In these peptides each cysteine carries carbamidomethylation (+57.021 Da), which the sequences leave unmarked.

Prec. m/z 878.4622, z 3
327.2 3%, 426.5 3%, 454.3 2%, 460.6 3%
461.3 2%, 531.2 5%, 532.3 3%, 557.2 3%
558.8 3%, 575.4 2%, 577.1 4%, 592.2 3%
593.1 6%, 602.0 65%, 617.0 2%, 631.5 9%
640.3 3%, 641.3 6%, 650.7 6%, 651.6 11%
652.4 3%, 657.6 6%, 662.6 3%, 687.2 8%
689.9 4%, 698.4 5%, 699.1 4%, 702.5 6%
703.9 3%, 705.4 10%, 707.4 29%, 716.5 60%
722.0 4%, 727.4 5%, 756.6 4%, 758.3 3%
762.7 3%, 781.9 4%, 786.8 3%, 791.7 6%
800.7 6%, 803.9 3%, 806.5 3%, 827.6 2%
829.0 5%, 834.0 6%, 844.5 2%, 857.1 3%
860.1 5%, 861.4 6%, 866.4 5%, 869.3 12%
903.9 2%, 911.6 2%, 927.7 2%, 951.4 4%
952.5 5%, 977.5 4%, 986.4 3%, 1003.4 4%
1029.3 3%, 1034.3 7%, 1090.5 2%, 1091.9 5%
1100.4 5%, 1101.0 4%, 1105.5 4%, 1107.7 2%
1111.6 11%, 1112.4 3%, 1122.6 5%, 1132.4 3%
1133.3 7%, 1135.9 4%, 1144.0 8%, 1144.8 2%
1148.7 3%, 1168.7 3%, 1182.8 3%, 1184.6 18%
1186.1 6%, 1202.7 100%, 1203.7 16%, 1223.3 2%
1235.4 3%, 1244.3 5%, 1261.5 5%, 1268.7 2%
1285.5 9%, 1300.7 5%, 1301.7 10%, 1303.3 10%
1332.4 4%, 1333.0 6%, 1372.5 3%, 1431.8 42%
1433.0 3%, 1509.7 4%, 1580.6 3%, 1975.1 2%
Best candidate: KTCDSITLN[Deamidated]NIAVPAGTTLDLSSLK
Match confidence: 55%
Also possible: KTCDSITLNN[Deamidated]IAVPAGTTLDLSSLK, 35%
The fragments leave the site open.
Neutral mass: 2632.365 Da
Fragment assignments (first sequence): 977.5 is y9, 1105.5 is y11, 602.0 is y12(2+), 1301.7 is y13, 651.6 is y13(2+), 1122.6 is y22(2+), 592.2 is b5, 705.4 is b6, 806.5 is b7, 1148.7 is b10, 1261.5 is b11, 631.5 is b11(2+), 1431.8 is b13, 716.5 is b13(2+), 829.0 is b16(2+), 1184.6 is y12-H2O, 707.4 is b13-H2O(2+), 1202.7 is y12 or y23(2+)

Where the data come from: Species of origin: Verticillium longisporum. Experimental condition: strain: Vl43; material: culture supernatant (exoproteome); medium: simulated xylem medium; time: 4 days in test medium after 4 days pre-culture. Proteins were digested with trypsin. The fragmentation method was CID, and the measurements were made on LTQ Orbitrap Velos. Fragments were measured at unit resolution, so match them within 0.5 m/z.